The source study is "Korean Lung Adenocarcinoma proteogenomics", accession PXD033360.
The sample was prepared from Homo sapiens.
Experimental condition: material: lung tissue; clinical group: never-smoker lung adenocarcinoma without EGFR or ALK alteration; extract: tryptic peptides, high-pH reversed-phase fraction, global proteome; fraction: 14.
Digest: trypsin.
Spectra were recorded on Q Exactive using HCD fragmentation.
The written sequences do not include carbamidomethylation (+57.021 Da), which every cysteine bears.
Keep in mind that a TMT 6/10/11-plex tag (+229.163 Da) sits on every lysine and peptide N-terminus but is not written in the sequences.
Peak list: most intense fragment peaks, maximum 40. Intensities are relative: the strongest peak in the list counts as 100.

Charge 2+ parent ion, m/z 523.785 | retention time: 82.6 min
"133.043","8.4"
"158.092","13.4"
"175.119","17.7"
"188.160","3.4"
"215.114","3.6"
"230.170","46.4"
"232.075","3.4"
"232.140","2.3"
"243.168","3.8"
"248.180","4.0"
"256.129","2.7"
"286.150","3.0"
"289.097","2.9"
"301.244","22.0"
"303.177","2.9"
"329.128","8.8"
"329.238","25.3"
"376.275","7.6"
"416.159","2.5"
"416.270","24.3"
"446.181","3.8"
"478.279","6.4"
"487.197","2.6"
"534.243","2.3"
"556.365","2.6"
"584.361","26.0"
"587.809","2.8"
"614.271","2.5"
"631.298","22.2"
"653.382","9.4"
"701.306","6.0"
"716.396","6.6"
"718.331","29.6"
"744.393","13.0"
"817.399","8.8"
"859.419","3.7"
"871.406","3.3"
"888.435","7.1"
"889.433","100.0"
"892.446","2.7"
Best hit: VSPACAGR (confidence 99%)
Chemical formula: C40[13C]4H76N13[15N]O13S
Theoretical neutral mass: 1045.5542 Da
Matched intensity: 65%
Bond coverage: 7 of 7
From protein: Carbonic anhydrase 9 (CA9, Q16790)
Residues: 152-159
Taxon: Homo sapiens
Observed mass: 1045.555 Da
Order taken from the database: none
What each peak is: imm(C(cam)) at 133.043 | y1-17 at 158.092 | y1 at 175.119 | y2-17 at 215.114 | whole tag at 230.170 | AC internal at 232.075 | y2 at 232.140 | SPA internal at 256.129 | y3-17 at 286.150 | CAG internal at 289.097 | a1 at 301.244 | y3 at 303.177 | PAC internal at 329.128 | b1 at 329.238 | SPAC internal at 416.159 | b2 at 416.270 | y4-17 at 446.181 | y5 at 534.243 | a4 at 556.365 | b4 at 584.361 | y6-17 at 614.271 | y6 at 631.298 | y7-17 at 701.306 | a5 at 716.396 | y7 at 718.331 | b5 at 744.393